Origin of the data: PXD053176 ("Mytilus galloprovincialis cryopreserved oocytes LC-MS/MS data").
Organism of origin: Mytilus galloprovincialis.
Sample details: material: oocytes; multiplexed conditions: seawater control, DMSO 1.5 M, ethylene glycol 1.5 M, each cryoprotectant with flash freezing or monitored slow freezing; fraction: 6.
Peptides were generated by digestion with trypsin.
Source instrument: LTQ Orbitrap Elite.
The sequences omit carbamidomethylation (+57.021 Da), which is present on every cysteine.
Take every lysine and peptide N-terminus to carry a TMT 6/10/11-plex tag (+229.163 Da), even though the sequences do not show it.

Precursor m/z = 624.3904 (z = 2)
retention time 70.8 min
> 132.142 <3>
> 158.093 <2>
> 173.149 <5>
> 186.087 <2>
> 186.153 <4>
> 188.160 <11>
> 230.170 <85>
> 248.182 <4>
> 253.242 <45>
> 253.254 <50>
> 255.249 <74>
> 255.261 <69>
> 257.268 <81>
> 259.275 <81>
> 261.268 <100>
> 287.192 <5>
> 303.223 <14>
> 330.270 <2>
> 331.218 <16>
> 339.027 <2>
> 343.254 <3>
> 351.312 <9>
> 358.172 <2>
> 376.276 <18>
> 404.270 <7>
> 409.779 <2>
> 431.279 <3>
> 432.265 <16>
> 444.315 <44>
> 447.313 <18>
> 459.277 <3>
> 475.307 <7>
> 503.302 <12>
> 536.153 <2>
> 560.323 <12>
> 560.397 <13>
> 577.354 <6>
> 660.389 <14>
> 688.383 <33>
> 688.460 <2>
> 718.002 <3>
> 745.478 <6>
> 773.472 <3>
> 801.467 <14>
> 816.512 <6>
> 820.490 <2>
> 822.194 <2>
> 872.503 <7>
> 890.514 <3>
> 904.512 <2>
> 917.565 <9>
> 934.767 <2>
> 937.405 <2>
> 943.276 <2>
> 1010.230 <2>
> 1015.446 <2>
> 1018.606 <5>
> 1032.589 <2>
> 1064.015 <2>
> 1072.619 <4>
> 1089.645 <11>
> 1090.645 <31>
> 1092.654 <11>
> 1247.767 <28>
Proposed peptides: {"TTAGQLAK": 0.99}
Modifications: only the fixed ones
Elemental formula: C49[13C]8H100N12[15N]2O16
Calculated monoisotopic mass: 1246.7651 Da
Precursor error: +0.9 ppm
Share of listed intensity explained: 33%
Bonds covered: 7 of 7
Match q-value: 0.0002
Marked peaks: 376.28 y(1) | 447.31 y(2) | 560.40 y(3) | 688.46 y(4) | 745.48 y(5) | 816.51 y(6) | 917.57 y(7) | 331.22 b(1) | 432.27 b(2) | 503.30 b(3) | 560.32 b(4) | 688.38 b(5) | 801.47 b(6) | 872.50 b(7) | 303.22 a(1) | 404.27 a(2) | 475.31 a(3) | 660.39 a(5) | 773.47 a(6) | 1247.77 precursor | 358.17 TAGQ internal | 230.17 tag ion